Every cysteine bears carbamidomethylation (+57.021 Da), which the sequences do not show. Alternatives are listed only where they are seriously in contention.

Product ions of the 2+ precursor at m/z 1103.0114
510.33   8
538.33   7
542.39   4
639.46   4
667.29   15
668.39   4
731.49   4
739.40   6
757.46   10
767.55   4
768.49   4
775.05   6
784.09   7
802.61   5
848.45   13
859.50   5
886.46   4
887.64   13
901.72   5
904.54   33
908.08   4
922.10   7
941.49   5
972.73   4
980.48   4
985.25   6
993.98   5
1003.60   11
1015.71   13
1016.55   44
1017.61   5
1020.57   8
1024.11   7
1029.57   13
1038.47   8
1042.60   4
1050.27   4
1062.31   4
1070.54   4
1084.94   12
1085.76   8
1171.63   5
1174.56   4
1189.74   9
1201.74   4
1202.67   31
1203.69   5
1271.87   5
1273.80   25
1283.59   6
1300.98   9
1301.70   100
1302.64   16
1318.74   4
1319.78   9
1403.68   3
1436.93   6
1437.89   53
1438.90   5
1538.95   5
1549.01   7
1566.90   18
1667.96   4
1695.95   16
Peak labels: y5 (510.33), y7 +EE (768.49), y8 +K[+8.0142] (904.54), y9 +V (1003.60), y10 +W (1189.74), y11 +E (1318.74), b4 (538.33), b5 +E (667.29), b7 +GY (887.64), b8 +E (1016.55), b9 +W (1202.67), b10 +V (1301.70), b11 +K[+8.0142] (1437.89), b12 +E (1566.90), b13 +E (1695.95), b13++ (848.45), b17++ (1029.57), y8-H2O (886.46), y10-H2O (1171.63), a7 (859.50), a10 (1273.80), b5 M+1 (668.39), b8 M+1 (1017.61), b9 M+1 (1203.69), b10 M+1 (1302.64), b11 M+1 (1438.90)
Best hit: R[+10.0083]LEEEGYEWVK[+8.0142]EEFGSAE
Chance of being right: 99%
Modifications: a heavy SILAC label on R1 and a heavy SILAC label on K11 | Molecular formula: C85[13C]12H139N17[15N]6O35 | Theoretical neutral mass: 2204.0029 Da | Precursor mass error: +2.4 ppm | Matched intensity: 68% | Bond coverage: 10 of 17 | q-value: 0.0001 | Order not fixed by the main ion series: R1-E4, G6-Y7, F14-A17

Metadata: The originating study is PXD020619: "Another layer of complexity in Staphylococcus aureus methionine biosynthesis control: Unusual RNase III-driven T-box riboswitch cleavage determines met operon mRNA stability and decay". Sample species: Staphylococcus aureus subsp. aureus str. Newman. The proteins had been digested by trypsin. Precursor fragmentation: CID. Fragment m/z values are accurate only to about 0.5.